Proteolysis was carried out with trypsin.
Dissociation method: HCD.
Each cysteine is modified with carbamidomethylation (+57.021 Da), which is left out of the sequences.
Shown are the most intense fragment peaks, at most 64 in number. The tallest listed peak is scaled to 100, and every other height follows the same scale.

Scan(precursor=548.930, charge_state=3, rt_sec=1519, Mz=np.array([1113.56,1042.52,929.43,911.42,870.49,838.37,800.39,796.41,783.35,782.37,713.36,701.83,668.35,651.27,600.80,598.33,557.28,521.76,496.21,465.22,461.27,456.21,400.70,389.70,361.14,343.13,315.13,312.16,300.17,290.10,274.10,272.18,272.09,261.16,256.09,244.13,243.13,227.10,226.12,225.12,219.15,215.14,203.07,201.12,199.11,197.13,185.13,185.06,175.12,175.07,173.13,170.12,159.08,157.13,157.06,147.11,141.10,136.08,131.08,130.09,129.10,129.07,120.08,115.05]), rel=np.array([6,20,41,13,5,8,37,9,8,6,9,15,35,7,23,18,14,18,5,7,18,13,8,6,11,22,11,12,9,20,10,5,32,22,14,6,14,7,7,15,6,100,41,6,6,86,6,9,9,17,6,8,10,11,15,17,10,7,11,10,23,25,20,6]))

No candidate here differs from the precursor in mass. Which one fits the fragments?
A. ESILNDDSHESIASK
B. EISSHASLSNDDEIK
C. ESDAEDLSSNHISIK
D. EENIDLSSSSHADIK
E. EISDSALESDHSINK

E, peptide EISDSALESDHSINK.

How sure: secure
Fragment assignments:
129.10 → y1-H2O
130.09 → y1-NH3
131.08 → y2^2+
147.11 → y1
157.13 → internal-AL-CO
159.08 → internal-SA
173.13 → internal-IS-CO
175.07 → internal-SD-CO
185.06 → internal-SD-H2O
185.13 → internal-AL
201.12 → internal-IS
203.07 → internal-SD
215.14 → a2
225.12 → b2-H2O
243.13 → b2
244.13 → y2-NH3
256.09 → internal-DSA-H2O
261.16 → y2
272.09 → internal-SDS-H2O
274.10 → internal-DSA
290.10 → internal-SDS
312.16 → b3-H2O
361.14 → internal-SDSA
400.70 → y7^2+
456.21 → y8-H2O^2+
461.27 → y4
465.22 → y8^2+
521.76 → y9^2+
557.28 → y10^2+
598.33 → y5
600.80 → y11^2+
701.83 → y13^2+
713.36 → y6
782.37 → y7-H2O
800.39 → y7
911.42 → y8-H2O
929.43 → y8
1042.52 → y9
1113.56 → y10